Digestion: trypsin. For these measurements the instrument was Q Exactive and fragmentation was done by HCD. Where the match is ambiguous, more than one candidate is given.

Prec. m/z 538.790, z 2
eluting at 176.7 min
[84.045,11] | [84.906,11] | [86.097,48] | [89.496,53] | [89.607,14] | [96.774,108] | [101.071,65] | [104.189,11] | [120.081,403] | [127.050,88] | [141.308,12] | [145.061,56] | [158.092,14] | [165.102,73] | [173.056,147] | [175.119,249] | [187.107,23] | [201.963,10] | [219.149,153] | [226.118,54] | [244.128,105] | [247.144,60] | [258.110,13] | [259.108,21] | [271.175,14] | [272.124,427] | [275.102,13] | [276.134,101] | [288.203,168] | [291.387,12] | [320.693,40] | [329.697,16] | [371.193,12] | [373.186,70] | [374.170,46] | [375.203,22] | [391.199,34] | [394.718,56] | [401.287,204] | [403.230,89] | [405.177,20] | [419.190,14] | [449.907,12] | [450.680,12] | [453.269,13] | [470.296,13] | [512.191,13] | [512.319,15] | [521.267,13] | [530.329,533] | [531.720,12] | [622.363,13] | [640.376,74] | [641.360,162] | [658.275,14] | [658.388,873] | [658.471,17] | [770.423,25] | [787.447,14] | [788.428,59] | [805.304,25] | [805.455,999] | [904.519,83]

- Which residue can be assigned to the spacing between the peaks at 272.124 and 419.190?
  The spacing comes out at 147.066. That corresponds to phenylalanine (F), residue mass 147.068.

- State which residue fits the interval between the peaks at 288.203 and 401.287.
  Gap: 113.084 | Match: leucine or isoleucine (L/I) | Residue mass: 113.084

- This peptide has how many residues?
  It has 9 residues.

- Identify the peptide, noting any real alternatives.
  GDVFQELLR
How sure: 99%

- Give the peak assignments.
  {"y1+": 175.119, "y2+": 288.203, "y3+": 401.287, "y4+": 530.329, "y5+": 658.388, "y5++": 329.697, "y6+": 805.455, "y6++": 403.230, "y7+": 904.519, "b2+": 173.056, "b3+": 272.124, "b4+": 419.190, "y1-NH3+": 158.092, "y2-NH3+": 271.175, "y4-H2O+": 512.319, "y5-H2O+": 640.376, "y5-NH3+": 641.360, "y5-H2O++": 320.693, "y6-H2O+": 787.447, "y6-NH3+": 788.428, "y6-NH3++": 394.718, "a2+": 145.061, "a3+": 244.128, "a4+": 391.199, "int VF-CO": 219.149, "int VF": 247.144, "int QE": 258.110, "int FQ": 276.134, "int QEL": 371.193, "int VFQ": 375.203, "int FQE": 405.177, "imm(E-H2O)": 84.045, "imm(L/I)": 86.097, "imm(Q)": 101.071, "imm(F)": 120.081}

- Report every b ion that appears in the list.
  b2, b3 and b4.

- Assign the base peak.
  The ion at m/z 805.455 is y6+, corresponding to the last 6 residues (FQELLR), charge 1+.

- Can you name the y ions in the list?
  y1, y2, y3, y4, y5, y6 and y7.